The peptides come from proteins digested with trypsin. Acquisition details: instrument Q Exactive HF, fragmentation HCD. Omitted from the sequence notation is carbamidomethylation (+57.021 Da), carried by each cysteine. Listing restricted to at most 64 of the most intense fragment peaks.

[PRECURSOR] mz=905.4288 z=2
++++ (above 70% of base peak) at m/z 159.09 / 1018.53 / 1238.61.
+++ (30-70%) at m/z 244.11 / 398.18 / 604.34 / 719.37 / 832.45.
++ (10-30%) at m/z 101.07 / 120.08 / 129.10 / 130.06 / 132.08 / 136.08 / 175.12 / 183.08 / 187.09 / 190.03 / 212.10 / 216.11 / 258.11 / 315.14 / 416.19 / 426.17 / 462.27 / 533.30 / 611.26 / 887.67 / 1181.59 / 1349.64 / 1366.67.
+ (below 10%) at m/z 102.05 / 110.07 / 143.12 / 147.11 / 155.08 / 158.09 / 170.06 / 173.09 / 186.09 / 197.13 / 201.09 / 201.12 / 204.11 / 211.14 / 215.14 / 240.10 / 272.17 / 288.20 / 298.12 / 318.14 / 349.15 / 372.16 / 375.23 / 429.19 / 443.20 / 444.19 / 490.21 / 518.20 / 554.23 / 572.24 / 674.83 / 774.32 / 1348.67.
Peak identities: 175.12 y1, 288.20 y2, 375.23 y3, 462.27 y4, 533.30 y5, 604.34 y6, 719.37 y7, 832.45 y8, 1018.53 y9, 1181.59 y10, 1238.61 y11, 1366.67 y12, 201.09 b2, 258.11 b3, 444.19 b4, 572.24 b5, 158.09 y1-NH3, 1349.64 y12-NH3, 674.83 y12-H2O 2+, 183.08 b2-H2O, 240.10 b3-H2O, 426.17 b4-H2O, 554.23 b5-H2O, 611.26 b6-H2O, 774.32 b7-H2O, 102.05 a1, 173.09 a2, 416.19 a4, 186.09 int(QG), 201.12 int(SL), 216.11 int(GW-CO), 244.11 int(GW), 315.14 int(WQ), 349.15 int(QGY), 372.16 int(GWQ), 429.19 int(GWQG), 443.20 int(AGWQ), 101.07 imm. Q, 136.08 imm. Y, 159.09 imm. W
Best hit: EAGWQGYWIDAASSLR
Certainty: very strong, 99%
Chemical formula: C82H116N22O25
Error: -2.8 ppm
Bond coverage: 14 of 15
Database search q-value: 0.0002
Measured neutral mass: 1808.843 Da
Order not shown by the fragments: E1-A2